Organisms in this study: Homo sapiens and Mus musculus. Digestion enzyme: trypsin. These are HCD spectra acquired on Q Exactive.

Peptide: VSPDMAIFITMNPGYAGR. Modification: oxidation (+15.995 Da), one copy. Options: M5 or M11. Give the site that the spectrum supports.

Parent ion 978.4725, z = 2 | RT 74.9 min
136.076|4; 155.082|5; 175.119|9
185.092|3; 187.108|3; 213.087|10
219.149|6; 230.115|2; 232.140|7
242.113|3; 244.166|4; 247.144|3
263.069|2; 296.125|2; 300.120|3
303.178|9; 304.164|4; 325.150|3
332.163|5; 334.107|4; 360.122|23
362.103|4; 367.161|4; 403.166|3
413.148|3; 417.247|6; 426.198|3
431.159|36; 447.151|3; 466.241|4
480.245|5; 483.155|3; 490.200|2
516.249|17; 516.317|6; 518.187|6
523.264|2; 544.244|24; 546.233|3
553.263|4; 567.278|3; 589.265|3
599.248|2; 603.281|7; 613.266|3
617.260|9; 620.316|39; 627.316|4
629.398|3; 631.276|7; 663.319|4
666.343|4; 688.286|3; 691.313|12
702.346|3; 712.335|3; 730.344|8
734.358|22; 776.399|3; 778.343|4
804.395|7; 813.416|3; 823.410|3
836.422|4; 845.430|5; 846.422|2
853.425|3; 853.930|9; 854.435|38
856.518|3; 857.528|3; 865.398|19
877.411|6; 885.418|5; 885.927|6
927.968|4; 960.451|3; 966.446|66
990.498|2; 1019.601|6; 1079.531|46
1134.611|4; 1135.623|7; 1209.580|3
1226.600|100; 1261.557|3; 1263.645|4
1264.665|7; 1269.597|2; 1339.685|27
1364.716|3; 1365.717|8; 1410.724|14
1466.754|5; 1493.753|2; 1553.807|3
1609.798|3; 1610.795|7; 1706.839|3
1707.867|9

Take y9 at 966.446, y10 at 1079.531 and y11 at 1226.600: this evidence fits M5 and not M11. The site is M5, that is, VSPDM(+15.99)AIFITMNPGYAGR.

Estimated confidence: 0.99
Interpreted peaks: y1 175.119, y2 232.140, y3 303.178, y4 466.241, y5 523.264, y6 620.316, y7 734.358, y8 865.398, y9 966.446, y10 1079.531, y11 1226.600, y12 1339.685, y13 1410.724, y16^2 885.418, b2 187.108, b6 617.260, b7 730.344, b8 877.411, b9 990.498, y11-NH3 1209.580, y14-CH4SO 1493.753, y16-CH4SO^2 853.425, b6-CH4SO 553.263, b6-H2O 599.248, b7-CH4SO 666.343, b7-H2O 712.335, b8-CH4SO 813.416, a6 589.265, a7 702.346, PG internal 155.082, SP internal 185.092, PD internal 213.087, DM(+15.99) internal 263.069, SPD internal 300.120, M(+15.99)AI internal 332.163, DM(+15.99)A internal 334.107, PDM(+15.99) internal 360.122, PDM(+15.99)A internal 431.159, PDM(+15.99)AI internal 544.244, PDM(+15.99)AIF internal 691.313, immonium Y 136.076, y16^2 M+1 885.927